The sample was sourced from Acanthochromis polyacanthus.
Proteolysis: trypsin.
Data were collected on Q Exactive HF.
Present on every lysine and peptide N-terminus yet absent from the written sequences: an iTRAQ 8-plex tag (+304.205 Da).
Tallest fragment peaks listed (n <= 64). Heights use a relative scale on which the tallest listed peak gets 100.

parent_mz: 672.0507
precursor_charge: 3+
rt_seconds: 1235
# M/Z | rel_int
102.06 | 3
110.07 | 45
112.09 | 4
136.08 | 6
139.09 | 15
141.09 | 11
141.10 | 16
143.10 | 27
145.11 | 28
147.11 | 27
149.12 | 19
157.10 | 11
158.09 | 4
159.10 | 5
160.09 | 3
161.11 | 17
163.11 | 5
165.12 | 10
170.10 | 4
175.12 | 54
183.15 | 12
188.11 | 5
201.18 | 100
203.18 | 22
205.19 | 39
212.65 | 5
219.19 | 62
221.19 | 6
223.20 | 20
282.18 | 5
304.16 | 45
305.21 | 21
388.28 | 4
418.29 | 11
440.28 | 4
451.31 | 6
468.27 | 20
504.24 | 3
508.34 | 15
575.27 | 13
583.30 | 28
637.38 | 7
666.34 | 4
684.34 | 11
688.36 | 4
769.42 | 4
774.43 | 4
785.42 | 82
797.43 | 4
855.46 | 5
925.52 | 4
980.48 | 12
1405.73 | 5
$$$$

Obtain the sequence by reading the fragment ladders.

Charge 3+ and m/z 672.0507 put the neutral mass of the precursor at 2013.130 Da.

y-ion ladder, read starting at the C-terminus, from H2O plus a proton (19.018):
y1 175.12: +156.10 = R
y2 304.16: +129.04 = E
y4 504.24: +200.08 = possibly A + E, or C + P (order not shown)
y5 575.27: +71.03 = A
y6 688.36: +113.09 = L/I
y7 785.42: +97.06 = P
From the last y ion to the intact peptide (MH+): 1228.72 = a gap, not read here

In the b series, reading runs from the N-terminus and begins at a proton (1.007):
b1 468.27: +467.26 = Y with the terminal +304.21
b2 583.30: +115.03 = D
b3 684.34: +101.04 = T
b4 797.43: +113.09 = L/I

Given the precursor mass, the b ion at 797.43 and the y ion at 785.42 break bonds that are 432.29 apart: K(+304.21)

Combined: YDTLKPLA<200.08>ER. These steps give only the mass of each gap. I and L are not distinguished.

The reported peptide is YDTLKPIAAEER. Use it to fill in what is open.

AE weighs 200.080, for the gap of 200.08.
The whole peptide comes to 2013.136 Da, against 2013.130 measured.

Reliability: 0.99
Marked peaks: [(785.42, "y7+"), (175.12, "y1+"), (304.16, "y2+"), (583.30, "b2+"), (305.21, "cleaved tag"), (468.27, "b1+"), (575.27, "y5+"), (684.34, "b3+"), (136.08, "imm(Y)"), (282.18, "internal PIA"), (797.43, "b4+"), (112.09, "imm(R-NH3)"), (688.36, "y6+"), (158.09, "y1-NH3+"), (666.34, "b3-H2O+"), (440.28, "a1+"), (504.24, "y4+"), (102.06, "imm(E)")]